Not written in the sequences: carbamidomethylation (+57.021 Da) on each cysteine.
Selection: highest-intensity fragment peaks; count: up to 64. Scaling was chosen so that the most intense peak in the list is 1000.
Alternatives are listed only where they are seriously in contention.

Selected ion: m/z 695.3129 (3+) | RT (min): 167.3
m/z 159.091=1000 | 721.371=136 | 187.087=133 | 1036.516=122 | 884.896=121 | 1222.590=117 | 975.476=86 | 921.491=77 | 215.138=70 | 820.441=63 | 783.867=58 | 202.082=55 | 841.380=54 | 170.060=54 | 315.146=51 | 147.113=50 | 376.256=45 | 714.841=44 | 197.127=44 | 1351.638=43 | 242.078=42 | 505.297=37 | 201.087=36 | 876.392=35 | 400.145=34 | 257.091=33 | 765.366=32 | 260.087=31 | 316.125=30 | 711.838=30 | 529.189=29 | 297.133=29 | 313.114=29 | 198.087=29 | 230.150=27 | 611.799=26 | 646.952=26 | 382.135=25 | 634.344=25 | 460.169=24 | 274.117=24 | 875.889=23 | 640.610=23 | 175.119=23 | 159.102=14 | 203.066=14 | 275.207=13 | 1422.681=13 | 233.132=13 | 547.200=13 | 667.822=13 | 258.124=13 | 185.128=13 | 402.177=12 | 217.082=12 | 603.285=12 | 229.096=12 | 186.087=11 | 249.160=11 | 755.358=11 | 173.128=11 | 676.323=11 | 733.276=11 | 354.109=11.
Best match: GAWSDGSAEWDTVSEETKK with an M+1 precursor
ID confidence: fairly high
Mods: none | Chemical formula: C89H131N23O35 | Matched intensity: 72% | Precursor neutral mass: 2082.917 Da (M+1 peak) | Stretches of unproven order: G1-W3
Fragment ions:
y1	147.11
y2	275.21
y3	376.26
y4	505.30
y5	634.34
y6	721.37
y7	820.44
y8	921.49
y9	1036.52
y10	1222.59
y10^2+	611.80
y11	1351.64
y11^2+	676.32
y12	1422.68
y12^2+	711.84
y13^2+	755.36
y14^2+	783.87
y15^2+	841.38
y16^2+	884.90
b3	315.15
b4	402.18
y10-NH3^2+	603.29
y16-H2O^2+	875.89
y16-NH3^2+	876.39
b3-H2O	297.13
internal AE	201.09
internal SD	203.07
internal DT	217.08
internal TK	230.15
internal SDG-H2O	242.08
internal AW	258.12
internal SDG	260.09
internal WS	274.12
imm. W	159.09

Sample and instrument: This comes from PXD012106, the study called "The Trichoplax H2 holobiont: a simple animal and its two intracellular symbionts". Sample: Trichoplax sp. H2. The sample: material: whole animals. The digesting enzyme was trypsin. Setup: Q Exactive, HCD.